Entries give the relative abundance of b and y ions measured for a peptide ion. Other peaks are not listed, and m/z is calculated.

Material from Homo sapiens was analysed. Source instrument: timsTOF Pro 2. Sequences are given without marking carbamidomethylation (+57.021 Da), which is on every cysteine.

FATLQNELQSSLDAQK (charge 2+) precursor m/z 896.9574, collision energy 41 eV
346.208; 100% [y3]
1360.670; 58% [y12]
561.303; 54% [b5]
748.384; 51% [y7]
876.442; 51% [y8]
461.235; 44% [y4]
1045.531; 44% [b9]
433.245; 40% [b4]
989.526; 37% [y9]
1332.679; 35% [b12]
804.389; 35% [b7]
661.352; 29% [y6]
1232.612; 27% [y11]
675.346; 26% [b6]
1132.563; 26% [b10]
917.473; 24% [b8]
1518.743; 22% [b14]
1118.569; 4% [y10]

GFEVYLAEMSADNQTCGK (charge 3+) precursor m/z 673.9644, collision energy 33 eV
794.343; 100% [y14++]
490.709; 84% [y9++]
593.271; 81% [y5]
465.213; 79% [y4]
334.140; 77% [b3]
1311.530; 70% [y12]
709.356; 69% [b6]
909.435; 62% [b8]
433.208; 55% [b4]
822.341; 41% [y7]
980.410; 35% [y9]
893.378; 33% [y8]

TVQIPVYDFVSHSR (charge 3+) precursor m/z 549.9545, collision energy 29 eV
603.799; 100% [y10++]
329.182; 61% [b3]
660.341; 55% [y11++]
442.266; 52% [b4]
366.693; 51% [y6++]
539.319; 51% [b5]
486.242; 45% [y4]
505.738; 43% [y8++]
585.310; 34% [y5]
1206.590; 31% [y10]
847.406; 29% [y7]
1109.537; 28% [y9]
724.370; 27% [y12++]
1010.469; 27% [y8]
555.272; 23% [y9++]
732.379; 22% [y6]
638.387; 20% [b6]
1063.546; 18% [b9]

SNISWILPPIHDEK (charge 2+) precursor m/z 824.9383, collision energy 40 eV
276.155; 100% [y2]
738.378; 90% [y6]
315.166; 86% [b3]
588.278; 67% [b5]
701.362; 64% [b6]
835.431; 60% [y7]
391.182; 58% [y3]
402.198; 54% [b4]
528.241; 53% [y4]
814.446; 52% [b7]
1334.710; 52% [y11]
1061.599; 44% [y9]
1247.678; 31% [y10]
948.515; 27% [y8]

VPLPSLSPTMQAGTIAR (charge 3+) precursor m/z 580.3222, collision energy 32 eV
716.405; 100% [y7]
460.288; 70% [y4]
847.445; 52% [y8]
517.309; 52% [y5]
694.413; 49% [b7]
892.514; 39% [b9]
588.346; 34% [y6]

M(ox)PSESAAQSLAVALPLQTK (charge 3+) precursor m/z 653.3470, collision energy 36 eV
940.583; 100% [y9]
770.477; 89% [y7]
586.356; 53% [y5]
619.239; 43% [b6]
699.440; 42% [y6]
690.276; 40% [b7]
489.303; 37% [y4]
905.367; 27% [b9]
548.202; 22% [b5]
818.335; 20% [b8]
1089.488; 18% [b11]
376.219; 17% [y3]
869.545; 13% [y8]
1018.451; 10% [b10]

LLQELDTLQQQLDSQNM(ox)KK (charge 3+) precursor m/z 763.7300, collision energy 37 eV
682.335; 100% [y11++]
967.978; 95% [y16++]
1088.549; 94% [y18++]
903.457; 89% [y15++]
355.234; 86% [b3]
846.915; 85% [y14++]
490.247; 81% [y8++]
738.877; 80% [y12++]
618.306; 80% [y10++]
1032.007; 79% [y17++]
227.175; 78% [b2]
433.705; 76% [y7++]
1107.546; 75% [y9]
422.243; 64% [y3]
664.345; 63% [y5]
1363.663; 62% [y11]
597.361; 59% [b5]
789.401; 55% [y13++]
484.277; 54% [b4]
979.488; 53% [y8]
751.377; 47% [y6]
866.404; 30% [y7]
1235.605; 27% [y10]

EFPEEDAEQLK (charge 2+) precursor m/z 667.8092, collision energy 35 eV
388.255; 100% [y3]
277.118; 93% [b2]
1058.500; 80% [y9]
961.447; 66% [y8]
1205.568; 63% [y10]
588.335; 32% [y5]
832.405; 25% [y7]
947.363; 7% [b8]

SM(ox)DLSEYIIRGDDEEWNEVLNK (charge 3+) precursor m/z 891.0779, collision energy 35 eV
374.240; 100% [y3]
1105.024; 57% [y18++]
235.075; 52% [b2]
1219.079; 50% [y20++]
550.218; 49% [b5]
802.371; 46% [y13++]
902.473; 43% [y7]
885.380; 42% [b15++]
463.186; 42% [b4]
955.408; 41% [b8]
1206.039; 38% [b20++]
1161.566; 36% [y19++]
473.308; 36% [y4]
350.102; 35% [b3]
842.324; 32% [b7]
858.913; 30% [y14++]
716.394; 25% [y6]
679.260; 21% [b6]
1061.508; 20% [y17++]
996.987; 12% [y16++]